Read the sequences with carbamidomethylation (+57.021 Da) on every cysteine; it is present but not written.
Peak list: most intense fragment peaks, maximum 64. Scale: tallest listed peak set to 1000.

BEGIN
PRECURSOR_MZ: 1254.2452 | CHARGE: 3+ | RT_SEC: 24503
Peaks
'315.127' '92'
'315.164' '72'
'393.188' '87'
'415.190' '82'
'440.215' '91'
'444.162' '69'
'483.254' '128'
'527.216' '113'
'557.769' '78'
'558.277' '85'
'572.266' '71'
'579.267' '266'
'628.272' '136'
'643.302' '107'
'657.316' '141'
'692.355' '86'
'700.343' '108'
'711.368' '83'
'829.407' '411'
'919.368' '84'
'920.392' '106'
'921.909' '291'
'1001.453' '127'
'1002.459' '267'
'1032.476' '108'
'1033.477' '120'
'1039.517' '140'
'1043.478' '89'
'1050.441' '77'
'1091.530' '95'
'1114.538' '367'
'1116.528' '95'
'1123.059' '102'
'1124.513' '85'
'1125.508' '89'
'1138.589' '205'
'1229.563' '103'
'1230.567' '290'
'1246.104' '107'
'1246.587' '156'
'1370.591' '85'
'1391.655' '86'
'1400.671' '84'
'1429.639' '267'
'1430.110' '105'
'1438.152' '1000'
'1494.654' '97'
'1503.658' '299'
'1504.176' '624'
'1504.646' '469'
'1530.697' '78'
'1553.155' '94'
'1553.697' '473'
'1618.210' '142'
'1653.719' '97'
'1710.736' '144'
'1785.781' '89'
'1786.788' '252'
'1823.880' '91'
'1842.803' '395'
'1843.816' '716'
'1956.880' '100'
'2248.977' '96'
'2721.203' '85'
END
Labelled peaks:
y3	393.19
y4	579.27
y5	692.36
y6	829.41
y8	1001.45
y9	1114.54
y9(2+)	557.77
y10	1229.56
y12(2+)	700.34
y15	1785.78
y16	1842.80
y16(2+)	921.91
b7	657.32
y18-18(2+)	1033.48
y25-17(2+)	1494.65
b5-17	440.22
internal-NAE	315.13
internal-PSQWE	628.27
y16 iso1	1843.82
ID: IAGTNAEVMPSQWEYQIGPCEGIDIGDHLWMSR
Assignment confidence: 90%
Competing matches: none found
Calculated monoisotopic mass: 3759.7120 Da | Mass error: +0.5 ppm | Explained intensity: 33% | Backbone bonds with an ion: 11 of 32 | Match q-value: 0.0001 | Protein: Glutamine synthetase (TRIADDRAFT_49883, B3RP27) | Location: 172-204 | Order not fixed by the main ion series: I1-E7, V8-I17, P19-E21, G22-I23, G26-D27, M31-R33

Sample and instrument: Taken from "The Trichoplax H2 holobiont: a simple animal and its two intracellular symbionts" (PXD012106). Source species: Trichoplax sp. H2. Conditions of this sample: material: whole animals. Protease for the digest: trypsin. Instrument: Q Exactive; fragmentation: HCD.